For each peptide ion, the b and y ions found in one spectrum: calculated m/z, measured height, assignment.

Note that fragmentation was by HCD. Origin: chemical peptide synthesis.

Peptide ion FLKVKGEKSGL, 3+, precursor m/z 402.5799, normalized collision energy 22
m/z=132.102, I=25 = y1
m/z=189.123, I=9 = y2
m/z=261.160, I=92 = b2
m/z=295.661, I=31 = y6 2+
m/z=308.713, I=67 = b5 2+
m/z=337.223, I=8 = b6 2+
m/z=359.708, I=25 = y7 2+
m/z=401.745, I=13 = b7 2+
m/z=404.250, I=25 = y4
m/z=409.243, I=80 = y8 2+
m/z=473.290, I=1000 = y9 2+
m/z=488.323, I=24 = b4
m/z=509.308, I=14 = b9 2+
m/z=529.832, I=608 = y10 2+
m/z=533.293, I=13 = y5
m/z=537.819, I=49 = b10 2+
m/z=590.314, I=127 = y6
m/z=616.418, I=14 = b5
m/z=718.409, I=47 = y7
m/z=817.478, I=38 = y8

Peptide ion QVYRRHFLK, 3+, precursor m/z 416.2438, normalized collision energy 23
m/z=147.113, I=321 = y1
m/z=494.267, I=180 = b7 2+
m/z=510.299, I=163 = y7 2+
m/z=550.809, I=1000 = b8 2+

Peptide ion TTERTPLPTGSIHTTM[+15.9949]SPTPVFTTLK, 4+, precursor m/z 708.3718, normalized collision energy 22
m/z=147.113, I=3 = y1
m/z=203.103, I=4 = b2
m/z=343.677, I=4 = b6 2+
m/z=400.219, I=31 = b7 2+
m/z=403.245, I=42 = y7 2+
m/z=448.745, I=4 = b8 2+
m/z=499.269, I=4 = b9 2+
m/z=502.295, I=4 = y9 2+
m/z=676.002, I=28 = b19 3+
m/z=678.019, I=82 = y19 3+
m/z=696.367, I=4 = b13 2+
m/z=708.353, I=1000 = b20 3+
m/z=799.431, I=50 = b7
m/z=805.482, I=54 = y7
m/z=870.933, I=9 = b16 2+
m/z=876.795, I=13 = y24 3+
m/z=888.964, I=5 = y16 2+
m/z=914.449, I=34 = b17 2+
m/z=917.474, I=15 = y17 2+
m/z=967.998, I=13 = y18 2+
m/z=1003.582, I=5 = y9
m/z=1013.499, I=49 = b19 2+
m/z=1016.525, I=62 = y19 2+

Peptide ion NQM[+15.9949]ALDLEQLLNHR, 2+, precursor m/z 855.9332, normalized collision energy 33
m/z=175.119, I=340 = y1
m/z=243.109, I=735 = b2
m/z=312.178, I=304 = y2
m/z=390.144, I=430 = b3
m/z=426.221, I=577 = y3
m/z=461.181, I=414 = b4
m/z=539.305, I=410 = y4
m/z=574.265, I=89 = b5
m/z=625.846, I=58 = y10 2+
m/z=652.389, I=263 = y5
m/z=661.365, I=30 = y11 2+
m/z=689.292, I=111 = b6
m/z=734.882, I=114 = y12 2+
m/z=780.448, I=483 = y6
m/z=798.912, I=32 = y13 2+
m/z=802.376, I=40 = b7
m/z=909.490, I=597 = y7
m/z=931.419, I=38 = b8
m/z=1022.574, I=633 = y8
m/z=1059.478, I=20 = b9
m/z=1137.601, I=1000 = y9
m/z=1172.562, I=22 = b10
m/z=1250.685, I=575 = y10
m/z=1285.646, I=19 = b11
m/z=1321.722, I=583 = y11
m/z=1468.758, I=161 = y12
m/z=1536.748, I=22 = b13